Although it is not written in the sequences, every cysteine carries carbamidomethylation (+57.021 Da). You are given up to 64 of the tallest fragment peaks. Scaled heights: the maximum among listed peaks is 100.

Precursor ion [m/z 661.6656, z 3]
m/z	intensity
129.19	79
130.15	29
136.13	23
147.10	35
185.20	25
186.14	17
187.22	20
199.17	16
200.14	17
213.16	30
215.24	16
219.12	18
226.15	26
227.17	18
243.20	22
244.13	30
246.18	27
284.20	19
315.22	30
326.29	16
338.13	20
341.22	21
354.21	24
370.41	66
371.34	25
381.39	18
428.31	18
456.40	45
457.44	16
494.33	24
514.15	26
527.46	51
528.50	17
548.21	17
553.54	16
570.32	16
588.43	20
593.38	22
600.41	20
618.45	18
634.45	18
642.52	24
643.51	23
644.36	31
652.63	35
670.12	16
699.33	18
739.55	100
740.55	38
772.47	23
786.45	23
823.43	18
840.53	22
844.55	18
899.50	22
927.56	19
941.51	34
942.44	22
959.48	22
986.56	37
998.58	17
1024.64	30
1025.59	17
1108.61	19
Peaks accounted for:
147.10 → y1
246.18 → y2
456.40 → y4
527.46 → y5
642.52 → y6
739.55 → y7
370.41 → y7++
840.53 → y8
1024.64 → y10
570.32 → y11++
634.45 → y12++
670.12 → y13++
244.13 → b2
844.55 → b7
959.48 → b8
129.19 → y1-H2O
226.15 → b2-H2O
354.21 → b3-H2O
699.33 → b6-NH3
941.51 → b8-H2O
927.56 → y9 or y17++
457.44 → y4 13C
528.50 → y5 13C
740.55 → y7 13C
1025.59 → y10 13C
Candidates, best first:
1. ENQCIAKDPSTPDAPIVK	99%
Modifications: only the fixed ones
Molecular formula: C84H139N23O30S
Monoisotopic mass: 1981.9779 Da
Precursor error: -1.5 ppm
Matched intensity: 49%
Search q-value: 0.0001
From protein: Peptidase M12B domain-containing protein (A0A913XQI8)
Residues: 561-578
Observed mass: 1981.975 Da

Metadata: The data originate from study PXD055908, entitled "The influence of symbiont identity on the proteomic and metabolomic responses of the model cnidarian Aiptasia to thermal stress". Source species: Exaiptasia diaphana. Recorded for this sample: material: host tissue fraction (symbionts removed). Protein cleavage by trypsin. The spectra come from Orbitrap Fusion Lumos, and fragmentation was by HCD. MS2 resolution: low (0.5 m/z tolerance).